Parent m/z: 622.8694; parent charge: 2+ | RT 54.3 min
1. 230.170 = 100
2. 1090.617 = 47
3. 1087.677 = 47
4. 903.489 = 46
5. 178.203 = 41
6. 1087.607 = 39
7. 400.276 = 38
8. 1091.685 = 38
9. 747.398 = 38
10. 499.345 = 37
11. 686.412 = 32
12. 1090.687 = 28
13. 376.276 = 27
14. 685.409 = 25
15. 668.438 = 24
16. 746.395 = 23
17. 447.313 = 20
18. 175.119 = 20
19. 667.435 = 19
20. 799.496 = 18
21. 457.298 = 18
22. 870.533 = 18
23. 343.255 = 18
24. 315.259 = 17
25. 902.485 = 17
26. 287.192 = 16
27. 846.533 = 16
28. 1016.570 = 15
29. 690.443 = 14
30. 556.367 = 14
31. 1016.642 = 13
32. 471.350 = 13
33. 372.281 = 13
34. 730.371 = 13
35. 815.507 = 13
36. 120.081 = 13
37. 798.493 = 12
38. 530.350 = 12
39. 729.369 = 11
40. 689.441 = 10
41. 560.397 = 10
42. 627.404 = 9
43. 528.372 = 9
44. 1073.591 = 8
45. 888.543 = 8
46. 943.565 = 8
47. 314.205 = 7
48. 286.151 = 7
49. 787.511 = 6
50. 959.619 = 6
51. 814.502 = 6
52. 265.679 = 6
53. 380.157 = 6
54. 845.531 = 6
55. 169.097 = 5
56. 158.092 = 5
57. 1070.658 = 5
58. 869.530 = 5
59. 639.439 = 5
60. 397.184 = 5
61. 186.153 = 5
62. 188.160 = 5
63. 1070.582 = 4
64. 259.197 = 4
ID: [TMT6plex]-IGVPAFQQR
Conf.: confident, 99%
Also possible: none
Mods: a TMT 6/10/11-plex tag on the N-terminus; Calculated mass: 1243.7240 Da; Precursor mass error: +0.2 ppm; Intensity explained: 32%; Bonds covered: 6 of 8; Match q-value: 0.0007; Taxon: Mus musculus; Neutral mass: 1243.724 Da; Residues the ladder does not order: P4-A5
Interpreted peaks: [(120.081, "F immonium"), (158.092, "y(1)-NH3"), (175.119, "y(1)"), (230.170, "cleaved tag"), (286.151, "y(2)-NH3"), (315.259, "a(1)"), (343.255, "b(1)"), (372.281, "a(2)"), (400.276, "b(2)"), (471.350, "a(3)"), (499.345, "b(3)"), (639.439, "a(5)"), (667.435, "b(5)"), (729.369, "y(6)-NH3"), (746.395, "y(6)"), (814.502, "b(6)"), (902.485, "y(8)")]
Likely interfering peptide: [TMT6plex]-GLGVEIAK[TMT6plex], 2+, precursor 622.90. Ions: y(1) 376.276, y(2) 447.313, b(3) 457.298, b(4) 556.367, y(3) 560.397, b(5) 685.409, y(4) 689.441, b(6) 798.493, y(6) 845.531, b(7) 869.530

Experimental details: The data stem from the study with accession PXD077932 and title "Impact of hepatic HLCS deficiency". Species of origin: Mus musculus. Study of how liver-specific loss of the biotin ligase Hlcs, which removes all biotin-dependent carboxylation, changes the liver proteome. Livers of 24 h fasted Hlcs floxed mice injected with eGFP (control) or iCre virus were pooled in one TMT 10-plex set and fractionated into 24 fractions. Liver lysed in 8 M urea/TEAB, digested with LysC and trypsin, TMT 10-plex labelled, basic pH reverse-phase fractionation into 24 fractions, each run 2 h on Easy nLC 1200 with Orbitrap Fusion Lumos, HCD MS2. Sample conditions: run type: fraction series; material: liver; genotype: Hlcs floxed; time: 24 h fasted; tmt mix: eGFP-injected control and iCre-injected Hlcs liver knockout; fraction: 9. The protein sample was treated with trypsin for digestion. Tandem mass spectra were obtained on Orbitrap Fusion Lumos by means of HCD fragmentation.